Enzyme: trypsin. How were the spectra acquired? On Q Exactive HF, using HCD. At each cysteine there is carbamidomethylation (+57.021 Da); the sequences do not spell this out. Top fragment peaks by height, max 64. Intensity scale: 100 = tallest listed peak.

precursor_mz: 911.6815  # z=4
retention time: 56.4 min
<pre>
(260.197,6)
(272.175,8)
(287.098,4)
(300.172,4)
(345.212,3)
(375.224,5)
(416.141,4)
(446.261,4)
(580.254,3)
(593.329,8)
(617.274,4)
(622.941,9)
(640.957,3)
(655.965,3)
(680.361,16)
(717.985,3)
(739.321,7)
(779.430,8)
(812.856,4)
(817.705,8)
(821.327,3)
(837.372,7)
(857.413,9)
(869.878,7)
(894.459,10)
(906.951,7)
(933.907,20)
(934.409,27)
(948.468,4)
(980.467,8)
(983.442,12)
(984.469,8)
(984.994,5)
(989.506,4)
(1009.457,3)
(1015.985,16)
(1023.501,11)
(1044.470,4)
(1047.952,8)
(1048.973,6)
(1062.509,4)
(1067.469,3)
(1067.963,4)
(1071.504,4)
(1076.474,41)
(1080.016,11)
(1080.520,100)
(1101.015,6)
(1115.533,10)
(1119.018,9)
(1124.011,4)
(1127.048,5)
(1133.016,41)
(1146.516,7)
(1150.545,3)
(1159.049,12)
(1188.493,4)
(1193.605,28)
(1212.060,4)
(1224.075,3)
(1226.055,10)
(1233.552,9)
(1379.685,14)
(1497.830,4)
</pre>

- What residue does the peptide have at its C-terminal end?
  Residue: lysine (K).

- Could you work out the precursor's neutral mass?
  From (m/z − 1.00728) × 4 we get 3642.697 Da.

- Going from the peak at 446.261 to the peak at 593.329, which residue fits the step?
  Observed difference: 147.068. Matching residue: phenylalanine (F). Residue mass: 147.068.

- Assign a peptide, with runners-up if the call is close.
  {"TYRVDSDATHSPM(ox)FNQVEGLWIGEDVSFADLK": "99%"}

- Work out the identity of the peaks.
  1080.52 is y10, 1076.47 is b19++, 1133.02 is b20++, 1193.61 is y11, 934.41 is b16++ 13C, 933.91 is b16++, 680.36 is y6, 1379.69 is y12, 983.44 is b17++, 1023.50 is y9, 894.46 is y8, 1226.06 is b21++, 1233.55 is b11, 622.94 is b16+++, 272.18 is internal-LW-CO, 817.71 is b21+++, 593.33 is y5, 779.43 is y7, 739.32 is b13++, 869.88 is b15++, 1146.52 is b10, 837.37 is b7, 260.20 is y2, 375.22 is y3, 1124.01 is b20-H2O++, 446.26 is y4, 1062.51 is y10-H2O, 1067.96 is b19-NH3++, 617.27 is b11++, 812.86 is b14++, 300.17 is internal-LW, 1009.46 is b9, 655.97 is b17+++, 580.25 is b15+++, 717.99 is b19+++, 1067.47 is b19-H2O++

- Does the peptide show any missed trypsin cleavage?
  n = 1; after R3.

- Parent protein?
  Phenylalanine--tRNA ligase alpha subunit (pheS, Q0KBY9), residues 208 to 239.